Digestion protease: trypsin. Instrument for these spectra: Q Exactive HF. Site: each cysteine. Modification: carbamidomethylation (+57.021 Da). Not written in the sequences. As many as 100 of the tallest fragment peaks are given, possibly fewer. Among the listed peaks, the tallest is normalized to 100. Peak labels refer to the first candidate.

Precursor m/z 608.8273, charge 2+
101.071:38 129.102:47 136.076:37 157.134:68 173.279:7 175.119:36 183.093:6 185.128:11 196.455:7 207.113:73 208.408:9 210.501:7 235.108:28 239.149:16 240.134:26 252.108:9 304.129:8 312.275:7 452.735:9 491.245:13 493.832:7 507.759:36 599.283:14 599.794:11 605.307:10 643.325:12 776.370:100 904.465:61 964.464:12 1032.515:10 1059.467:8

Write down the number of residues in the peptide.
Number of residues: 11.

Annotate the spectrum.
y(1) (175.119), y(5) (605.307), y(7) (776.370), y(8) (904.465), y(8)^2 (452.735), y(9) (1032.515), b(2) (185.128), y(9)-H2O^2 (507.759), a(2) (157.134), imm(Q) (101.071)

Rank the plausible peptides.
AIQKGNMEVAR (99%)

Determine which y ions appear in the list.
y1, y5, y7, y8 and y9.